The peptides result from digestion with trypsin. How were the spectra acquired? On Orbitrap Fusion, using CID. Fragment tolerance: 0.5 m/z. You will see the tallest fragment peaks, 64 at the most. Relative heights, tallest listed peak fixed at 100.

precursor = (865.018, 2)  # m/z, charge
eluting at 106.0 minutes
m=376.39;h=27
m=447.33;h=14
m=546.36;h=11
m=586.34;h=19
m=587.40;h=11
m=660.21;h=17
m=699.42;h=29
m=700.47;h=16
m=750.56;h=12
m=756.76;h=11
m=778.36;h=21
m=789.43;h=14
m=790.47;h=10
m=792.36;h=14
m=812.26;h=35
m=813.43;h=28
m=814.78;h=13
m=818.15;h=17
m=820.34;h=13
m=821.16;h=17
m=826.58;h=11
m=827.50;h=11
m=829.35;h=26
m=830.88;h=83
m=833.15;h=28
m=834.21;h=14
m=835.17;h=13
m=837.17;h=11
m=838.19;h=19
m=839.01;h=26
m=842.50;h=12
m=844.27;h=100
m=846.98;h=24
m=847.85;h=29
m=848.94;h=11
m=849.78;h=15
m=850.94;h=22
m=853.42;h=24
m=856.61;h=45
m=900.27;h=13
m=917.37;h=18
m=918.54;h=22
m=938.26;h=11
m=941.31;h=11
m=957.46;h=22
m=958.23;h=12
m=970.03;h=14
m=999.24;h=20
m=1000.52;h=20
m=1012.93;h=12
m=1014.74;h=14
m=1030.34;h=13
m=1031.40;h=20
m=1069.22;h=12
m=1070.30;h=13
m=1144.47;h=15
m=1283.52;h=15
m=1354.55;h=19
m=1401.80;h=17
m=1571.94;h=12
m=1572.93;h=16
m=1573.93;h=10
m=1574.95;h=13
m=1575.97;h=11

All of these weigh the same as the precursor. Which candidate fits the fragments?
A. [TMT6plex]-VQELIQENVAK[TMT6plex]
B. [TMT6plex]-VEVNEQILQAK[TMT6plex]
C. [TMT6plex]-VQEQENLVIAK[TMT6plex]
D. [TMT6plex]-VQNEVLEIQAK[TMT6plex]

Selected: A, [TMT6plex]-VQELIQENVAK[TMT6plex].

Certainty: 99%
Peak identities:
376.39,y1+
447.33,y2+
546.36,y3+
586.34,b3+
660.21,y4+
699.42,b4+
700.47,b4+ isotope
789.43,y5+
812.26,b5+
917.37,y6+